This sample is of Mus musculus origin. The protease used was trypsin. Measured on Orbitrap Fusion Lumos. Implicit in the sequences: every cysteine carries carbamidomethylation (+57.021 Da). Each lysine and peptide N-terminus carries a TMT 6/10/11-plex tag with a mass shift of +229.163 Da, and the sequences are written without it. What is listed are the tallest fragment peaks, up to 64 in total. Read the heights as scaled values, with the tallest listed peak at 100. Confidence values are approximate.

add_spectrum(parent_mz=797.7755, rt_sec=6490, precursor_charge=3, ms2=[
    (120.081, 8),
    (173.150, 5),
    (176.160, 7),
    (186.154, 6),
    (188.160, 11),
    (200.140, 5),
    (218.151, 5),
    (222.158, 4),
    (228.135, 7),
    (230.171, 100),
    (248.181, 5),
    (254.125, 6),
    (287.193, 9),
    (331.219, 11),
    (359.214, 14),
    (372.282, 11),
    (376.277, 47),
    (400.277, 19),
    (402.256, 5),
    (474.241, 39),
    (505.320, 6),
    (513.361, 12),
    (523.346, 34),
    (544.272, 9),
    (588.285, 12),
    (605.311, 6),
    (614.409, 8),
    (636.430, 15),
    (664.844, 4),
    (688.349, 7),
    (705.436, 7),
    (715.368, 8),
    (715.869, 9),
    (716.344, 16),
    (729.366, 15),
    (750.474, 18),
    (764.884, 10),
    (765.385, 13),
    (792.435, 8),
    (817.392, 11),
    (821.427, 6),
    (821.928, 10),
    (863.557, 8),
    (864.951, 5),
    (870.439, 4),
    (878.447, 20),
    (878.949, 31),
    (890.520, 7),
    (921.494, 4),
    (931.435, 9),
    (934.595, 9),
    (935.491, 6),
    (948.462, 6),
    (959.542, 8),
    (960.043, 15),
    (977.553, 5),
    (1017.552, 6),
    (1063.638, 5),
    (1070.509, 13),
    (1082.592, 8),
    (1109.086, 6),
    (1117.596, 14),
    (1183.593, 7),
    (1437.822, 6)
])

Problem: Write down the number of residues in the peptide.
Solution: Number of residues: 16.

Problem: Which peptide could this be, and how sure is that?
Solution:
#1 EDNQTNRLQEALNLFK, high

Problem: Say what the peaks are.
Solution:
  230.17 cleaved tag
  376.28 y1
  474.24 b2
  523.35 y2
  878.95 b13^2+ iso1
  878.45 b13^2+
  750.47 y4
  716.34 b4
  636.43 y3
  729.37 b10^2+
  960.04 y14^2+ iso1
  359.21 b1
  765.39 b11^2+ iso1
  1070.51 b7-NH3
  588.29 b3
  331.22 a1
  817.39 b5
  764.88 b11^2+
  821.93 b12^2+ iso1
  931.44 b6
  544.27 b7^2+
  934.60 y6
  120.08 imm. F
  959.54 y14^2+
  863.56 y5
  688.35 a4
  228.14 internal LN
  1183.59 b8-NH3
  821.43 b12^2+
  1063.64 y7
  200.14 internal LN-CO
  664.84 b9^2+